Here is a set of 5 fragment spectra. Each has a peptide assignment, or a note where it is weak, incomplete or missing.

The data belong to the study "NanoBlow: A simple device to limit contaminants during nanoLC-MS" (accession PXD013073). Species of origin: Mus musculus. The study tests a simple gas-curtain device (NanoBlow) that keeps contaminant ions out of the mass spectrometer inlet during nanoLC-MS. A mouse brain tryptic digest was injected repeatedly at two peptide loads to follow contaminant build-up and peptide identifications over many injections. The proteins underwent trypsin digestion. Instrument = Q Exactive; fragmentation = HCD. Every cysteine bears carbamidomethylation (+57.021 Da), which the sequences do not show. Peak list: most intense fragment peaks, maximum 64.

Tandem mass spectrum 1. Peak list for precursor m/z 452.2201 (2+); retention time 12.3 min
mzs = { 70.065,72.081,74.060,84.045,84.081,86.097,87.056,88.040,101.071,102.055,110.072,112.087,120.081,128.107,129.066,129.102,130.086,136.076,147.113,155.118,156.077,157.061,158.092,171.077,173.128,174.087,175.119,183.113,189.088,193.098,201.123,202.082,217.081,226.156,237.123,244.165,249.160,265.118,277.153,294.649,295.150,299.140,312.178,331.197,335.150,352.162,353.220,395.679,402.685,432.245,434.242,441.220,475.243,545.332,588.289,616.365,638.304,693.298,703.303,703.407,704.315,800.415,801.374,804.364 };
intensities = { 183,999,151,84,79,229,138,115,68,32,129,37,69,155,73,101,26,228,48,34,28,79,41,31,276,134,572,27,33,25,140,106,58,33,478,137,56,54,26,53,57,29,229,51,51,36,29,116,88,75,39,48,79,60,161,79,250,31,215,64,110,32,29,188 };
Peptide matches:
1. VTDFEHR | 99%
Matched peaks: 72.081 imm V | 74.060 imm T | 84.045 imm E-H2O | 88.040 imm D | 102.055 imm E | 110.072 imm H | 112.087 imm R-NH3 | 120.081 imm F | 158.092 y1-NH3 | 173.128 a2 | 175.119 y1 | 183.113 b2-H2O | 189.088 internal-TD-CO | 201.123 b2 | 217.081 internal-TD | 294.649 y4++ | 295.150 y2-NH3 | 312.178 y2 | 352.162 y5++ | 402.685 y6++ | 441.220 y3 | 588.289 y4 | 804.364 y6
Apparently also in the isolation window: NSSAITSPK (2+), giving 147.113 y1 | 202.082 b2 | 244.165 y2 | 331.197 y3 | 432.245 y4 | 545.332 y5 | 616.365 y6

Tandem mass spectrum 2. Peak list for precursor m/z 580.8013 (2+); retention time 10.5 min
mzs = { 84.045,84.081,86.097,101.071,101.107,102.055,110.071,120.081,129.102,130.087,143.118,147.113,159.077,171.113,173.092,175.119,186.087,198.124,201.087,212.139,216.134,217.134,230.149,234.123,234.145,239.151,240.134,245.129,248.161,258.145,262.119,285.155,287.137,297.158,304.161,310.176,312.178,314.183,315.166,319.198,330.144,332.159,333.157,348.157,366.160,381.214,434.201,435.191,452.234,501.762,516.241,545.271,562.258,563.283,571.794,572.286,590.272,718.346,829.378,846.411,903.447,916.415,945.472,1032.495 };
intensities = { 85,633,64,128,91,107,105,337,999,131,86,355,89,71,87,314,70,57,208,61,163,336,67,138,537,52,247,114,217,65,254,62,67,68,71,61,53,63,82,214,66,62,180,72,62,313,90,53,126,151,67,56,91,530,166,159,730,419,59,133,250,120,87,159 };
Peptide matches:
1. KSVQPTSEER | 95%
Matched peaks: 84.045 imm E-H2O | 84.081 imm K-NH3 | 101.071 imm Q | 101.107 a1 | 102.055 imm E | 175.119 y1 | 198.124 b2-H2O | 216.134 b2 | 287.137 y2-NH3 | 304.161 y2 | 312.178 b6-H2O++ | 571.794 precursor-H2O++ | 572.286 precursor-NH3++ | 945.472 y8 | 1032.495 y9

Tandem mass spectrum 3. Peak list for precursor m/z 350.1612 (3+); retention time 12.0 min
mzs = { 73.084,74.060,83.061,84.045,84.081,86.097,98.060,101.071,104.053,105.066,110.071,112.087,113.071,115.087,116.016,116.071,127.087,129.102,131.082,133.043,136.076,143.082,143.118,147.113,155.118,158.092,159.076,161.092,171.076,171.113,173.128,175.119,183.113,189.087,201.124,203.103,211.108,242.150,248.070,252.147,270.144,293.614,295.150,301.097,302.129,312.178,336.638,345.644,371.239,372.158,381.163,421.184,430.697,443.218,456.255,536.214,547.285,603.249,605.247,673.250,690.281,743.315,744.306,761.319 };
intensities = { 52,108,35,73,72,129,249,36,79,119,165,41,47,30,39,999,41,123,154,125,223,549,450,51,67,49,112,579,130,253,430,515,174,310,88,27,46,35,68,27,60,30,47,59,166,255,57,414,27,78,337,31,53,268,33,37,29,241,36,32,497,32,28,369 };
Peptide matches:
1. STVASCMHR | 99%
Matched peaks: 74.060 imm T | 104.053 imm M | 110.071 imm H | 112.087 imm R-NH3 | 131.082 internal-AS-CO | 133.043 imm C(cam) | 143.118 internal-VA-CO | 158.092 y1-NH3 | 159.076 internal-AS | 161.092 a2 | 171.076 b2-H2O | 171.113 internal-VA | 173.128 internal-TV-CO | 175.119 y1 | 183.113 internal-TV-H2O | 189.087 b2 | 201.124 internal-TV | 248.070 internal-SC | 270.144 b3-H2O | 293.614 y4-NH3++ | 295.150 y2-NH3 | 302.129 y4++ | 312.178 y2 | 336.638 y5-H2O++ | 345.644 y5++ | 372.158 y6-H2O++ | 381.163 y6++ | 430.697 y7++ | 443.218 y3 | 603.249 y4 | 673.250 y5-NH3 | 690.281 y5 | 743.315 y6-H2O | 761.319 y6

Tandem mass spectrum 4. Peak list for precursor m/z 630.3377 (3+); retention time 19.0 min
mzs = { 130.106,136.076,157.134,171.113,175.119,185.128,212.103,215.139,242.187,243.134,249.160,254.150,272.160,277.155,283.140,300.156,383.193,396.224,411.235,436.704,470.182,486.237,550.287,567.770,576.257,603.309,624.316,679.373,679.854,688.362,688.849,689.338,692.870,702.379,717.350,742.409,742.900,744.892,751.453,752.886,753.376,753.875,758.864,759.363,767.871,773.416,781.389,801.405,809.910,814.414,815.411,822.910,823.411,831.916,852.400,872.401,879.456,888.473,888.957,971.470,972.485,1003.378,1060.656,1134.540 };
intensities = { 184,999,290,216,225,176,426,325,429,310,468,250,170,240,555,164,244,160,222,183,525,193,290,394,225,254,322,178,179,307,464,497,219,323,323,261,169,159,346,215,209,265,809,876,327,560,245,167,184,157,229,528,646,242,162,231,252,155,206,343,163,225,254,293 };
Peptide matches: unknown

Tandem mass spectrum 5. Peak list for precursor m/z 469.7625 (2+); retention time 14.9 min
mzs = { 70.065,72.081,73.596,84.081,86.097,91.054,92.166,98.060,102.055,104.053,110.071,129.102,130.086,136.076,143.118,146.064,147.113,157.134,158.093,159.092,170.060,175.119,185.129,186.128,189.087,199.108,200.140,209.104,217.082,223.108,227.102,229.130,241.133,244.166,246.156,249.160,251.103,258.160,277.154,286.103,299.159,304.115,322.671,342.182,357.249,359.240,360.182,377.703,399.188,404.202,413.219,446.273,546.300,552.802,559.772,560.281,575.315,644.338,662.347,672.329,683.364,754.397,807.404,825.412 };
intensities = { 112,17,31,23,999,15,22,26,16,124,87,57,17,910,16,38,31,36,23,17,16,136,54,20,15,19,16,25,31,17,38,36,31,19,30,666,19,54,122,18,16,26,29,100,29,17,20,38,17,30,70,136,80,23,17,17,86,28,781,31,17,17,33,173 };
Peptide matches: no peptide assigned
Several fragments fit a peptide of similar m/z: LYSESLAR (2+), giving 175.119 y1 | 246.156 y2 | 277.154 b2 | 359.240 y3 | 446.273 y4 | 575.315 y5 | 662.347 y6 | 825.412 y7